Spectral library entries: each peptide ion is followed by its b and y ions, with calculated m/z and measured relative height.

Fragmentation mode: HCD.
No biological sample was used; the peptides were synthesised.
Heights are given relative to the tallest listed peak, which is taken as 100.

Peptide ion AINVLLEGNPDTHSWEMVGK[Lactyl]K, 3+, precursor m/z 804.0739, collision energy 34
(147.11 | 20) [y1+];(185.13 | 35) [b2+]
(299.17 | 100) [b3+];(347.23 | 13) [y2+]
(398.24 | 44) [b4+];(404.25 | 52) [y3+]
(503.32 | 16) [y4+];(511.32 | 14) [b5+]
(587.29 | 4) [y9++];(634.36 | 11) [y5+]
(637.81 | 10) [y10++];(743.85 | 43) [y12++]
(763.40 | 11) [y6+];(800.87 | 6) [y13++]
(829.39 | 31) [y14++];(893.91 | 21) [y15++]
(949.48 | 17) [y7+];(950.45 | 32) [y16++]
(1006.99 | 28) [y17++];(1036.51 | 34) [y8+]
(1113.55 | 6) [y19++];(1173.57 | 20) [y9+]
(1274.62 | 15) [y10+];(1389.65 | 6) [y11+]
(1486.70 | 36) [y12+];(1600.74 | 3) [y13+]
(1657.76 | 6) [y14+]

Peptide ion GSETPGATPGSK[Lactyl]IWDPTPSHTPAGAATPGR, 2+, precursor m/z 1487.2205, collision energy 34
(329.19 | 31) [y3+];(375.15 | 9) [b4+]
(629.34 | 10) [y7+];(797.43 | 49) [y9+]
(898.47 | 17) [y10+];(1137.07 | 16) [y22++]
(1219.62 | 36) [y13+];(1300.15 | 12) [y26++]
(1417.72 | 100) [y15+];(1532.75 | 12) [y16+]
(1754.82 | 18) [b17+]

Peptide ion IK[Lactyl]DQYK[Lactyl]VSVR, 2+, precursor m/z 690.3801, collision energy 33
(175.12 | 12) [y1+];(274.19 | 3) [y2+]
(314.21 | 15) [b2+];(361.22 | 19) [y3+]
(429.23 | 8) [b3+];(460.29 | 13) [y4+]
(557.29 | 3) [b4+];(633.84 | 4) [y9++]
(660.40 | 17) [y5+];(720.36 | 1) [b5+]
(823.47 | 21) [y6+];(951.53 | 28) [y7+]
(1066.55 | 100) [y8+];(1266.67 | 15) [y9+]

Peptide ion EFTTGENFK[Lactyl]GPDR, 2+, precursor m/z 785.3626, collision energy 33
(175.12 | 52) [y1+];(277.12 | 26) [b2+]
(387.20 | 15) [y3+];(444.22 | 97) [y4+]
(644.34 | 49) [y5+];(791.40 | 32) [y6+]
(905.45 | 59) [y7+];(1034.49 | 23) [y8+]
(1091.51 | 100) [y9+];(1192.56 | 69) [y10+]
(1293.61 | 53) [y11+]

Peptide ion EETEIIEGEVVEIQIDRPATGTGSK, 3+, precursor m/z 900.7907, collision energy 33
(147.11 | 31) [y1+];(234.14 | 11) [y2+]
(259.09 | 45) [b2+];(291.17 | 14) [y3+]
(360.14 | 23) [b3+];(449.24 | 14) [y5+]
(489.18 | 52) [b4+];(550.28 | 26) [y6+]
(602.27 | 23) [b5+];(715.35 | 14) [b6+]
(718.37 | 36) [y8+];(736.89 | 25) [y14++]
(786.42 | 35) [y15++];(835.96 | 13) [y16++]
(874.47 | 44) [y9+];(900.48 | 31) [y17++]
(928.99 | 100) [y18++];(989.50 | 47) [y10+]
(993.51 | 92) [y19++];(1050.05 | 88) [y20++]
(1102.59 | 30) [y11+];(1106.59 | 18) [y21++]
(1230.64 | 89) [y12+];(1343.73 | 46) [y13+]
(1472.77 | 59) [y14+];(1571.84 | 46) [y15+]